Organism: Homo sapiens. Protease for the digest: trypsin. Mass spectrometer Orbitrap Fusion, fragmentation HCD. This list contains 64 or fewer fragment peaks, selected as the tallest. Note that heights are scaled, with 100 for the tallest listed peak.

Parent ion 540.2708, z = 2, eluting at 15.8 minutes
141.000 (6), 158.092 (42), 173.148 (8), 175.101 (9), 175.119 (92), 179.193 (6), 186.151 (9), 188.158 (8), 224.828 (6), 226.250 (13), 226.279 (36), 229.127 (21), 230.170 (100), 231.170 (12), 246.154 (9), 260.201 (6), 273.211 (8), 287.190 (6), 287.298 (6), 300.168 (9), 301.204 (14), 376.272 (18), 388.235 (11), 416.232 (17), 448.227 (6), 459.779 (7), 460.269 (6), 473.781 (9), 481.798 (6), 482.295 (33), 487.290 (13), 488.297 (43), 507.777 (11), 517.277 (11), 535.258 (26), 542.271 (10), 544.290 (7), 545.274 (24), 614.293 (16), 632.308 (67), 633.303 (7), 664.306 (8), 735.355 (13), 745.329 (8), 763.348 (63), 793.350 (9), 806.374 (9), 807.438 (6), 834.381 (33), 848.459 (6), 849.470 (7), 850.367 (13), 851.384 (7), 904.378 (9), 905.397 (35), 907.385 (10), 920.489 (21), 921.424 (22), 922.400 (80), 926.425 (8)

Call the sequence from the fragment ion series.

Precursor (2+) at m/z 540.2708: neutral mass 1078.527 Da.

y ladder (C-terminus first), start = water + proton (19.018):
y1 175.119: +156.101 = R
y2 246.154: +71.035 = A
y4 448.227: +202.073 = a gap consistent with A + M, or D + S
y5 535.258: +87.031 = S
y6 664.306: +129.048 = E
y7 793.350: +129.044 = E
Between the last y ion and the whole peptide (MH+): 286.18 = G with the terminal +229.16

Stepping through the b ions from the N-terminus, beginning from a proton (1.007):
b1 287.190: +286.183 = G with the terminal +229.16
b2 416.232: +129.042 = E
b3 545.274: +129.042 = E
b4 632.308: +87.034 = S
b5 763.348: +131.040 = M
b6 834.381: +71.033 = A
Going from the last b ion to the whole peptide (MH+ minus water): 227.14 = a gap consistent with A + R, or L/I + N, or Q + V

(+229.16)-GEESMAAR is the matched peptide, and its calculated mass is 1078.528 Da.

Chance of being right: 99%
Fragment assignments: y1 (175.119); y2 (246.154); y4 (448.227); y5 (535.258); y6 (664.306); y7 (793.350); b1 (287.190); b2 (416.232); b3 (545.274); b4 (632.308); b5 (763.348); b6 (834.381); y1-NH3 (158.092); y2-NH3 (229.127); y3-NH3 (300.168); b4-H2O (614.293); b5-H2O (745.329); a2 (388.235); a3 (517.277); a5 (735.355); whole tag (230.170)